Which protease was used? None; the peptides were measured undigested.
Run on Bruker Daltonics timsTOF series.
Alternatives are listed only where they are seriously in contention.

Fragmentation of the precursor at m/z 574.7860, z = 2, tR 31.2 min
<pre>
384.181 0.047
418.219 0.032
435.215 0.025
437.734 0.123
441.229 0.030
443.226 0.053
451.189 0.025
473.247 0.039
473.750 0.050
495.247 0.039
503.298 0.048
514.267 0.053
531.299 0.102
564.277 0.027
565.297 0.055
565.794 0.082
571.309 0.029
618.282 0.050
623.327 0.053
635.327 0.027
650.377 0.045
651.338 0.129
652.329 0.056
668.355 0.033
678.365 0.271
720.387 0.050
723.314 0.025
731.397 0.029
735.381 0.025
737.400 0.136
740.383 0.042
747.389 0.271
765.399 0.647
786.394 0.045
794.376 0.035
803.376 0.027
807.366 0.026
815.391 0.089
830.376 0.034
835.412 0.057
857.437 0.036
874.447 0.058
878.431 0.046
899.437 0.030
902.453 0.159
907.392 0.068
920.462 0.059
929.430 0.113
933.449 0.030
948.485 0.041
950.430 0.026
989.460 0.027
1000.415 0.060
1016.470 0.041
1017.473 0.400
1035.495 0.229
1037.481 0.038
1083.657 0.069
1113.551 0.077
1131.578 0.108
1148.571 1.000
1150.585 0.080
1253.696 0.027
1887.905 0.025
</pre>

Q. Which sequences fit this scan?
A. NRFIFSHDL, probability 0.90

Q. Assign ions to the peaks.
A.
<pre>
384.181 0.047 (y(3))
418.219 0.032 (b(3))
435.215 0.025 (n/a)
437.734 0.123 (n/a)
441.229 0.030 (n/a)
443.226 0.053 (n/a)
451.189 0.025 (n/a)
473.247 0.039 (n/a)
473.750 0.050 (n/a)
495.247 0.039 (n/a)
503.298 0.048 (a(4))
514.267 0.053 (b(4)-NH3)
531.299 0.102 (b(4))
564.277 0.027 (n/a)
565.297 0.055 (n/a)
565.794 0.082 (prec-H2O^2+)
571.309 0.029 (n/a)
618.282 0.050 (y(5))
623.327 0.053 (n/a)
635.327 0.027 (n/a)
650.377 0.045 (a(5))
651.338 0.129 (n/a)
652.329 0.056 (n/a)
668.355 0.033 (n/a)
678.365 0.271 (b(5))
720.387 0.050 (n/a)
723.314 0.025 (n/a)
731.397 0.029 (n/a)
735.381 0.025 (n/a)
737.400 0.136 (a(6))
740.383 0.042 (n/a)
747.389 0.271 (b(6)-H2O)
765.399 0.647 (b(6))
786.394 0.045 (n/a)
794.376 0.035 (n/a)
803.376 0.027 (n/a)
807.366 0.026 (n/a)
815.391 0.089 (n/a)
830.376 0.034 (n/a)
835.412 0.057 (n/a)
857.437 0.036 (n/a)
874.447 0.058 (a(7))
878.431 0.046 (y(7))
899.437 0.030 (n/a)
902.453 0.159 (b(7))
907.392 0.068 (n/a)
920.462 0.059 (n/a)
929.430 0.113 (n/a)
933.449 0.030 (n/a)
948.485 0.041 (n/a)
950.430 0.026 (n/a)
989.460 0.027 (n/a)
1000.415 0.060 (n/a)
1016.470 0.041 (n/a)
1017.473 0.400 (b(8))
1035.495 0.229 (n/a)
1037.481 0.038 (n/a)
1083.657 0.069 (n/a)
1113.551 0.077 (n/a)
1131.578 0.108 (n/a)
1148.571 1.000 (prec)
1150.585 0.080 (n/a)
1253.696 0.027 (n/a)
1887.905 0.025 (n/a)
</pre>

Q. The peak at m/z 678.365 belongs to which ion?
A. m/z 678.365 is assigned as b(5), that is, the first 5 residues (NRFIF), charge 1+.

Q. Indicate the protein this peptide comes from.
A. ADP-dependent glucokinase (ADPGK, Q9BRR6), residues 227 to 235.

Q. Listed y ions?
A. y3, y5 and y7.